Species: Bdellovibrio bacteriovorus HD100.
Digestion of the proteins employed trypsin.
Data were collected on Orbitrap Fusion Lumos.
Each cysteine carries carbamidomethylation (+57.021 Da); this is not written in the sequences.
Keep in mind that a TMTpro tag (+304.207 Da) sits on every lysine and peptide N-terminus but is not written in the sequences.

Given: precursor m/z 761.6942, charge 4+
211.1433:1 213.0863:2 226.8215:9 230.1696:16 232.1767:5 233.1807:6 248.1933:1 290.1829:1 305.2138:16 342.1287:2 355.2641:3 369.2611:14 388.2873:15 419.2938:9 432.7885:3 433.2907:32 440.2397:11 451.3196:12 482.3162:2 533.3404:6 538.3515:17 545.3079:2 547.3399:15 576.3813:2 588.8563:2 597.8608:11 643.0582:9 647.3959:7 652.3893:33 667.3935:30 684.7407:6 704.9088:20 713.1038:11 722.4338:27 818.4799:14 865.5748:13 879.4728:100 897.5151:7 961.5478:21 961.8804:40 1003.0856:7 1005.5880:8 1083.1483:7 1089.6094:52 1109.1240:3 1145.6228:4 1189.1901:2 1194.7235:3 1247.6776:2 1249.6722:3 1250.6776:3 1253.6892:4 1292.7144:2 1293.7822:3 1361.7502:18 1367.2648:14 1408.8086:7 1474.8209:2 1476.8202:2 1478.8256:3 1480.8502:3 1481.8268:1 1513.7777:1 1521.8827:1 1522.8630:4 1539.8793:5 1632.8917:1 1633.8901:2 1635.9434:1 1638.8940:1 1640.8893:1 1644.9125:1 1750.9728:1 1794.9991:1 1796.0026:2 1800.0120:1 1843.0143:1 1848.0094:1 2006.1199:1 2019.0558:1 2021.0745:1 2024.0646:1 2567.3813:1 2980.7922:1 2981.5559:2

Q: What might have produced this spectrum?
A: KQPMTVDNKPLPDESK 99%

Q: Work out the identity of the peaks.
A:
m/z 879.4728: y5
m/z 1089.6094: y7
m/z 652.3893: b9(3+)
m/z 433.2907: b2(2+)
m/z 667.3935: y3
m/z 722.4338: b11(3+)
m/z 704.9088: b7(2+)
m/z 538.3515: y2
m/z 305.2138: whole tag
m/z 547.3399: b4(2+)
m/z 369.2611: b1(2+)
m/z 818.4799: y9(2+)
m/z 865.5748: b2
m/z 451.3196: y1
m/z 440.2397: y5(2+)
m/z 597.8608: b5(2+)
m/z 1083.1483: b11(2+)
m/z 1408.8086: b7
m/z 647.3959: b6(2+)
m/z 684.7407: b10(3+)
m/z 1145.6228: y15-NH3(2+)
m/z 1522.8630: b8
m/z 1293.7822: b6
m/z 1194.7235: b5
m/z 588.8563: b5-H2O(2+)
m/z 545.3079: y7(2+)
m/z 342.1287: int PDE
m/z 1189.1901: b13(2+)
m/z 213.0863: int PD
m/z 211.1433: int PL
m/z 1635.9434: y9
m/z 1750.9728: y10

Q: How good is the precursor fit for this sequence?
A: The theoretical value, m/z 761.6955, yields a relative error of -1.7 ppm.